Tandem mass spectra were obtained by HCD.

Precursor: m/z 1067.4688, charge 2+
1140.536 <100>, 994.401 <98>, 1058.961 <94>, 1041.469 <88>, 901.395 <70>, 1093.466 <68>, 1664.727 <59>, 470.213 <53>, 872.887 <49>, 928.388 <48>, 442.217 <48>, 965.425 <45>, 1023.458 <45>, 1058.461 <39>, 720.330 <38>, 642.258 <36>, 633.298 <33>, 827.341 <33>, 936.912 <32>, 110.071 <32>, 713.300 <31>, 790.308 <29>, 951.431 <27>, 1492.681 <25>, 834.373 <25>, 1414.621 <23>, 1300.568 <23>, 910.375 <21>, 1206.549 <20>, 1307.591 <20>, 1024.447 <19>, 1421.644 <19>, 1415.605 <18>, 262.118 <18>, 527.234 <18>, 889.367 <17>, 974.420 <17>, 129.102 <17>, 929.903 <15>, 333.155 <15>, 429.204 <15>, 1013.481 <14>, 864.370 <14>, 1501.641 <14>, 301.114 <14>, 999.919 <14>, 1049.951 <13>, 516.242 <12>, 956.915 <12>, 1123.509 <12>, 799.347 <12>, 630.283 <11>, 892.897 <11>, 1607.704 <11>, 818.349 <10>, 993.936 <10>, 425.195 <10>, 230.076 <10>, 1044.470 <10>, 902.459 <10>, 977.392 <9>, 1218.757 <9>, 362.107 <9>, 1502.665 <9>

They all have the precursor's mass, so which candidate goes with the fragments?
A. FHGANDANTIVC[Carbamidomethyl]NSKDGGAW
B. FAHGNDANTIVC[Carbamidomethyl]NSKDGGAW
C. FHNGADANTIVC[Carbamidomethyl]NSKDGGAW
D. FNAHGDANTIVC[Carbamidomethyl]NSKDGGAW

Answer: D
Tally of matched b and y ions: 26 for A, 26 for B, 26 for C and 30 for D.

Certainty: near certain
Peak annotations:
- b11, 1140.536
- y9, 994.401
- precursor-NH3++, 1058.961
- b10, 1041.469
- b17++, 901.395
- y10, 1093.466
- y16, 1664.727
- b4, 470.213
- b16++, 872.887
- b9, 928.388
- a4, 442.217
- b19++, 965.425
- b10-H2O, 1023.458
- precursor-H2O++, 1058.461
- y7, 720.330
- b6, 642.258
- y6, 633.298
- b8, 827.341
- y18++, 936.912
- imm. H, 110.071
- b7, 713.300
- y14, 1492.681
- y8, 834.373
- b13, 1414.621
- b12, 1300.568
- b9-H2O, 910.375
- y11, 1206.549
- y12, 1307.591
- b10-NH3, 1024.447
- y13, 1421.644
- b2, 262.118
- b5, 527.234
- b18++, 929.903
- b3, 333.155
- a10, 1013.481
- b16-NH3++, 864.370
- b14, 1501.641
- int DAN, 301.114
- b19-NH3++, 956.915
- b11-NH3, 1123.509
- a8, 799.347
- y15, 1607.704
- y19++, 993.936
- int DGG, 230.076